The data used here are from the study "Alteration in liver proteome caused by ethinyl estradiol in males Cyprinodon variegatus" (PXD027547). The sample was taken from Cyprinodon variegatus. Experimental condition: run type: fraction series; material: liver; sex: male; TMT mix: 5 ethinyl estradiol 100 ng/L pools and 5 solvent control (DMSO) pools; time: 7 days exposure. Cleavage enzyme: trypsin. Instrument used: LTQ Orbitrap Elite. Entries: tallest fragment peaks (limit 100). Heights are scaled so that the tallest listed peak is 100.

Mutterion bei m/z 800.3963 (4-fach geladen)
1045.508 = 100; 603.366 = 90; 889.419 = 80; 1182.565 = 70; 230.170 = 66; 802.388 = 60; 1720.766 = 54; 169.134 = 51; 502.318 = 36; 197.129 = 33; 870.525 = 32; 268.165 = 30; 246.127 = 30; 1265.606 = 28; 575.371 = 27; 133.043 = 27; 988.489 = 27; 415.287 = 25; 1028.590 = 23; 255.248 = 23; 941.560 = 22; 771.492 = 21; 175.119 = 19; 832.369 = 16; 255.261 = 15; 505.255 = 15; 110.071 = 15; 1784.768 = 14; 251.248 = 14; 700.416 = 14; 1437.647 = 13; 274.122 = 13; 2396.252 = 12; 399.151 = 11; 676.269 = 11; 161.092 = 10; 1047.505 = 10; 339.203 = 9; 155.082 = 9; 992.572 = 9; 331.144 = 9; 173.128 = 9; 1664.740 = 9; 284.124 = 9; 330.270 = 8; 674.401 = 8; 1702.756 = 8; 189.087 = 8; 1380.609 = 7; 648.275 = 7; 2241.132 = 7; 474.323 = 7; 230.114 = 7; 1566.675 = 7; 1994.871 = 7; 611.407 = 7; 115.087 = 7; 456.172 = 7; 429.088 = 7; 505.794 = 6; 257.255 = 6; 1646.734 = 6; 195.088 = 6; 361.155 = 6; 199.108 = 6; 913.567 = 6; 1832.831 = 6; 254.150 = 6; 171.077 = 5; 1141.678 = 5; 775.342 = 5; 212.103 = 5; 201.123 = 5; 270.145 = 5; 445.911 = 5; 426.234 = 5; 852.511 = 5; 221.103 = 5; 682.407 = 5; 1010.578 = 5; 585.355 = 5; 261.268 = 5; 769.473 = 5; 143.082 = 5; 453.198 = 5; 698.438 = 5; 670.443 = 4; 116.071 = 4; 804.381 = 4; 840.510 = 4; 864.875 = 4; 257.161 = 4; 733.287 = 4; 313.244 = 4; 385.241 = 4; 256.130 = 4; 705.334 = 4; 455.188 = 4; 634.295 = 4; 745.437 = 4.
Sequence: TSGK[TMT6plex]PVAASLC[Carbamidomethyl]IGPEGDM[Oxidation]HGVSPAEC[Carbamidomethyl]AVR
Confidence: about even
Lower-ranked matches: TSGK[TMT6plex]PVAASLC[Carbamidomethyl]IGP[Oxidation]EGDMHGVSPAEC[Carbamidomethyl]AVR - about even
The doubt is over which residue is modified.
Identified fragments (best match): 110.071 is immonium H; 115.087 is internal-AA-CO; 133.043 is immonium C(cam); 143.082 is internal-AA; 155.082 is internal-GP; 161.092 is a_2; 169.134 is internal-PV-CO; 171.077 is b_2-H2O; 173.128 is internal-SL-CO; 175.119 is y_1; 189.087 is b_2; 195.088 is internal-HG; 197.129 is internal-PV; 201.123 is internal-SL; 212.103 is internal-AAS-H2O; 230.114 is internal-AAS; 230.170 is intact tag; 246.127 is internal-LC[Carbamidomethyl]-CO; 256.130 is internal-SPA; 257.161 is y_2-NH3; 268.165 is internal-PVA; 274.122 is internal-LC[Carbamidomethyl]; 284.124 is internal-GPE; 331.144 is internal-C[Carbamidomethyl]IG; 339.203 is internal-PVAA; 361.155 is internal-SLC[Carbamidomethyl]; 399.151 is internal-PEGD; 415.287 is internal-GK[TMT6plex]; 426.234 is internal-PVAAS; 502.318 is internal-SGK[TMT6plex]; 505.255 is y_4; 505.794 is b_9-H2O 2+; 575.371 is a_4; 585.355 is b_4-H2O; 603.366 is b_4; 611.407 is internal-GK[TMT6plex]PV; 634.295 is y_5; 682.407 is b_5-H2O; 700.416 is b_5; 705.334 is y_6; 802.388 is y_7; 852.511 is b_7-H2O; 870.525 is b_7; 889.419 is y_8; 913.567 is a_8; 941.560 is b_8; 988.489 is y_9; 1010.578 is b_9-H2O; 1028.590 is b_9; 1045.508 is y_10; 1141.678 is b_10; 1182.565 is y_11; 1265.606 is y_12-CH4SO; 1437.647 is y_14-CH4SO; 1720.766 is y_17-CH4SO; 1784.768 is y_17